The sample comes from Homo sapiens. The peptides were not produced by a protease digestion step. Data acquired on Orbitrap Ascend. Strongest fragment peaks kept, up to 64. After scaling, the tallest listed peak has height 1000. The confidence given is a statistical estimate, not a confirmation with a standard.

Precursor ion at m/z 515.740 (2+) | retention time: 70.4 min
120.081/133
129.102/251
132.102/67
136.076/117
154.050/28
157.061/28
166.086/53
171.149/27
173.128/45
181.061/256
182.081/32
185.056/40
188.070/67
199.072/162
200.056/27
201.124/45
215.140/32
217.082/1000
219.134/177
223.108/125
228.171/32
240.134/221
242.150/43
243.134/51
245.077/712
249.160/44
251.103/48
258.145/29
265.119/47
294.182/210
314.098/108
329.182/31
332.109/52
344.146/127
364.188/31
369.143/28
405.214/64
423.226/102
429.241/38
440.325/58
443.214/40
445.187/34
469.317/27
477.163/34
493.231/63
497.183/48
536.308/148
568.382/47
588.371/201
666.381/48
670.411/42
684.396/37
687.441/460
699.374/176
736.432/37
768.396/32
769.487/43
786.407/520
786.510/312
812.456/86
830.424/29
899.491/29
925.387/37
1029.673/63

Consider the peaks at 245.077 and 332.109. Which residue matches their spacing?
The observed gap, 87.032, agrees with the residue mass of serine (S), 87.032.

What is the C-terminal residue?
Phenylalanine (F).

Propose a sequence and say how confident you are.
DESYIEKF - confident, 99%

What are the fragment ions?
166.086 y1 +F; 294.182 y2 +K; 423.226 y3 +E; 536.308 y4 +I; 699.374 y5 +Y; 786.407 y6 +S; 245.077 b2 +DE; 332.109 b3 +S; 405.214 y3-H2O; 768.396 y6-H2O; 314.098 b3-H2O; 477.163 b4-H2O; 217.082 a2; 215.140 int. IE-CO; 223.108 int. SY-CO; 240.134 int. EK-H2O; 243.134 int. IE; 251.103 int. SY; 258.145 int. EK; 364.188 int. SYI; 493.231 int. ESYI; 120.081 imm. F; 136.076 imm. Y
Further peaks fit a co-eluting peptide: DEVVKIQSL [z=2] - 132.102 y1; 219.134 y2; 344.146 b3; 443.214 b4; 588.371 y5; 684.396 b6; 687.441 y6; 786.510 y7; 812.456 b7